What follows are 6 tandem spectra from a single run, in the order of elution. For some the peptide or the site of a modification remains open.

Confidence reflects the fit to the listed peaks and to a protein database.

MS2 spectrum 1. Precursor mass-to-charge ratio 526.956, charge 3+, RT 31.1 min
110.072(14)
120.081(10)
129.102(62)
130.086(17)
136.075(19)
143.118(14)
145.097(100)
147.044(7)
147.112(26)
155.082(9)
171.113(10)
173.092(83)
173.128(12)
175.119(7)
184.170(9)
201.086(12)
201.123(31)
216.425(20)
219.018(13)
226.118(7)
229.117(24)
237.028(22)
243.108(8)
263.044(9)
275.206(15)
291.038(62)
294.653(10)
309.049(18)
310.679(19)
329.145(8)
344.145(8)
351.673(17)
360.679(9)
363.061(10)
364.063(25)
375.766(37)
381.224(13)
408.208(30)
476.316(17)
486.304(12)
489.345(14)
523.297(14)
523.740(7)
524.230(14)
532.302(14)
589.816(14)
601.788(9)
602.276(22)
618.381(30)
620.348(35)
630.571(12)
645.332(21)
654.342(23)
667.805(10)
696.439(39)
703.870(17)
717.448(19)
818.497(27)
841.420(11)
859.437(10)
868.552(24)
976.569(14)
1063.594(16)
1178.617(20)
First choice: RGGHPTNYPIITPR
ID confidence: probable, 90%
Modifications: none; Calculated mass: 1577.8427 Da; Bonds covered: 6 of 13; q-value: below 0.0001; Species: Mus musculus
Peak annotations: 110.07 [immonium H]; 136.08 [immonium Y]; 175.12 [y1]; 294.65 [b6-H2O++]; 351.67 [b7-H2O++]; 360.68 [b7++]; 408.21 [b4]; 486.30 [y4]; 645.33 [b12-H2O++]; 654.34 [b12++]; 696.44 [y6]
Apparently also in the isolation window: KPMSLASGSVPAAPHK/3 at m/z 526.62, with 147.11 [y1]; 381.22 [y3]; 523.30 [y5]; 620.35 [y6]; 859.44 [b9]

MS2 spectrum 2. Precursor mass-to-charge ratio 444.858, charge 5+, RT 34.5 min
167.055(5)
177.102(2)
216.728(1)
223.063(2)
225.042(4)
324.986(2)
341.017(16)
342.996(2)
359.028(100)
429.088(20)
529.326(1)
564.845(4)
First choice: RISHEVSPVKPIAVREFQK
ID confidence: uncertain, 60%
Peak annotations: none made

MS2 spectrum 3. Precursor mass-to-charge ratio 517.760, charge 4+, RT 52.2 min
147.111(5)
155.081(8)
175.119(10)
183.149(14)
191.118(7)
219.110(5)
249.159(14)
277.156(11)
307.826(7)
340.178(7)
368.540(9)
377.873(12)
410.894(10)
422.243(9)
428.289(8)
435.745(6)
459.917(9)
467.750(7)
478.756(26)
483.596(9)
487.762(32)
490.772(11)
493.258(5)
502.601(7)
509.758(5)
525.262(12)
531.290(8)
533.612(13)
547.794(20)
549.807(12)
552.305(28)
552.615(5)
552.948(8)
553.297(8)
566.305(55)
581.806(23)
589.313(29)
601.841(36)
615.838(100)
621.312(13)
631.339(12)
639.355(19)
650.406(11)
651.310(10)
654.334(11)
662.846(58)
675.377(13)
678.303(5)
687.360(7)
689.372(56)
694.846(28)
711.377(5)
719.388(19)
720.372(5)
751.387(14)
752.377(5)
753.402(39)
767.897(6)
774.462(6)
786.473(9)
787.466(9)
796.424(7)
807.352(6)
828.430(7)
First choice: LYASDQEVLDM[Oxidation]HSFLRK
ID confidence: probable, 90%
Modifications: oxidation on M11; Calculated mass: 2067.0095 Da; Bonds covered: 9 of 16; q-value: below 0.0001; Species: Mus musculus
Peak annotations: 147.11 [y1]; 249.16 [a2]; 277.16 [b2]; 467.75 [y7++]; 525.26 [y8++]; 549.81 [y9-CH4SO++]; 581.81 [y9++]; 631.34 [y10++]; 650.41 [y5]; 678.30 [b6]; 687.36 [y11-NH3++]; 751.39 [y12-NH3++]; 787.47 [y6]; 807.35 [b7]

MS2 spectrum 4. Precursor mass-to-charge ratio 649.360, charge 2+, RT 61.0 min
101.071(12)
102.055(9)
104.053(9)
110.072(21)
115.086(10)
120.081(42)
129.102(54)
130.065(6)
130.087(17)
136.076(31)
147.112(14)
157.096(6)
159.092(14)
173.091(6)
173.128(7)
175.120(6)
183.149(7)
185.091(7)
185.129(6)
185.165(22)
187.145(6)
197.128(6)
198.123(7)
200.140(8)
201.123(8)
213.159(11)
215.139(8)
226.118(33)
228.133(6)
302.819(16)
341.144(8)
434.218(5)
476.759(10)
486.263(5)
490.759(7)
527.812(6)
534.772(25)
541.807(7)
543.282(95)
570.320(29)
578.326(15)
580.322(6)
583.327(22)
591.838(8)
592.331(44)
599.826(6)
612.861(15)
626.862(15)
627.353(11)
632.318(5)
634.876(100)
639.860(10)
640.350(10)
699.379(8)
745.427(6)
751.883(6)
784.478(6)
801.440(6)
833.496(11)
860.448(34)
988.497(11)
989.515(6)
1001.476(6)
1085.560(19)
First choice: VLPQDLERAGLS
ID confidence: probable, 90%
Modifications: none; Calculated mass: 1296.7038 Da; Bonds covered: 5 of 11; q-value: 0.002; Species: Mus musculus
Peak annotations: 101.07 [immonium Q]; 102.06 [immonium E]; 185.17 [a2]; 201.12 [y2-H2O]; 213.16 [b2]; 341.14 [PQD internal]; 486.26 [y5-NH3]; 534.77 [y10-NH3++]; 543.28 [y10++]; 599.83 [y11++]; 640.35 [p-H2O++]; 745.43 [y7]; 860.45 [y8]; 988.50 [y9]; 1085.56 [y10]

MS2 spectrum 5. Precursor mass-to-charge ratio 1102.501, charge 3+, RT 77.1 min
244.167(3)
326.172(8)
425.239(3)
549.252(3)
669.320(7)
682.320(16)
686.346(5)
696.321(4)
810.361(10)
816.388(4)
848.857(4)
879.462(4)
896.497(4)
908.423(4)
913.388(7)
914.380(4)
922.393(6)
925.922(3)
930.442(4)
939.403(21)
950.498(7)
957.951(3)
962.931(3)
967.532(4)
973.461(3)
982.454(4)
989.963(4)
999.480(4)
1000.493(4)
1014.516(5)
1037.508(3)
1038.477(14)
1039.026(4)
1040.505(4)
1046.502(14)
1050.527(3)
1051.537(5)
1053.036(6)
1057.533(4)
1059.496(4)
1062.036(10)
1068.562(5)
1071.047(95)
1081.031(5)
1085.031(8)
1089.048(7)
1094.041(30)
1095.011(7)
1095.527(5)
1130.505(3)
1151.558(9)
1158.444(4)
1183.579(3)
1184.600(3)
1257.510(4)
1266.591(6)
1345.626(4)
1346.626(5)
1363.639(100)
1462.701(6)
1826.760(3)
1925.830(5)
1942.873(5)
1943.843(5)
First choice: QSVDGKAPLATGEDDDDEVPDLVENFDEASK
ID confidence: probable, 90%
Modifications: none; Calculated mass: 3304.4743 Da; Bonds covered: 13 of 30; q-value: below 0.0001; Species: Mus musculus
Peak annotations: 326.17 [EVP internal]; 425.24 [VPDL internal]; 549.25 [y5]; 669.32 [b7-NH3]; 682.32 [y12++]; 686.35 [b7]; 696.32 [y6]; 810.36 [y7]; 848.86 [b17-H2O++]; 879.46 [b9-NH3]; 896.50 [b9]; 913.39 [b18-H2O++]; 922.39 [b18++]; 939.40 [y8]; 950.50 [b10-NH3]; 962.93 [b19-H2O++]; 967.53 [b10]; 1038.48 [y9]; 1051.54 [b11-NH3]; 1068.56 [b11]; 1151.56 [y10]; 1266.59 [y11]; 1345.63 [y12-H2O]; 1346.63 [y12-NH3]; 1363.64 [y12]; 1462.70 [y13]; 1826.76 [b18-NH3]; 1925.83 [b19-NH3]; 1942.87 [b19]

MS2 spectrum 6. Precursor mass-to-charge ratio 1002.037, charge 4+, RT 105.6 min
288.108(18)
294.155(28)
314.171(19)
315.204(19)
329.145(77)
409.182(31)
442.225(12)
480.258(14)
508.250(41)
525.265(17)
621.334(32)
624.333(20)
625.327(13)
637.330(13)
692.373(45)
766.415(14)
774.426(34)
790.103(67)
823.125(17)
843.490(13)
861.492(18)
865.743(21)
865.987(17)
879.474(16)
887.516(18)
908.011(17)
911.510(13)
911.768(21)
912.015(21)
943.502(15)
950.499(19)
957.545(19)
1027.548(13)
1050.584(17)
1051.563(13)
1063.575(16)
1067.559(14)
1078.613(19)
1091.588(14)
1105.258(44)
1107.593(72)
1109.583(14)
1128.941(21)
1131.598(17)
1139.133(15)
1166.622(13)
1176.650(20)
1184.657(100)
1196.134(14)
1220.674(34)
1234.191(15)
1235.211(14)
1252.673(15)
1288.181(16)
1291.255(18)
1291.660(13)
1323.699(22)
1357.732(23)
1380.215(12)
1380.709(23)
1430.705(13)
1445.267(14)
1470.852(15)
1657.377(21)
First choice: GHVDVLAPTVQELAALEKEAQTSFLHLGYLPNQLFR
ID confidence: probable, 90%
Modifications: none; Calculated mass: 4004.1160 Da; Bonds covered: 17 of 35; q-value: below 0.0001; Species: Mus musculus
Peak annotations: 294.16 [b3]; 314.17 [VDV internal]; 329.15 [EAQ internal]; 409.18 [b4]; 480.26 [a5]; 508.25 [b5]; 621.33 [b6]; 692.37 [b7]; 774.43 [y6]; 887.52 [y7]; 1027.55 [b20-H2O++]; 1050.58 [y8]; 1067.56 [y18++]; 1091.59 [b21-H2O++]; 1105.26 [y29+++]; 1107.59 [y9]; 1128.94 [y30+++]; 1131.60 [y19++]; 1166.62 [y31+++]; 1196.13 [y20++]; 1220.67 [y10]; 1252.67 [y21++]; 1288.18 [y22++]; 1323.70 [y23++]; 1357.73 [y11]; 1657.38 [y29++]

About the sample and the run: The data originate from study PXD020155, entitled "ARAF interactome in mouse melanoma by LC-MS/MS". The sample material stems from Mus musculus. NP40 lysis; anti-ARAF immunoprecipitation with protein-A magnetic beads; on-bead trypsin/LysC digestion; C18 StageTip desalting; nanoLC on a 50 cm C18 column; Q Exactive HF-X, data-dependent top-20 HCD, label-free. Recorded for this sample: strain: NRAS-mutated mouse melanoma cells; material: cultured melanoma cells; medium: HAM F-12 with 10% fetal bovine serum; extract: anti-ARAF immunoprecipitation, on-bead tryptic digest. The peptides come from proteins digested with trypsin. Instrument: Q Exactive HF-X, HCD.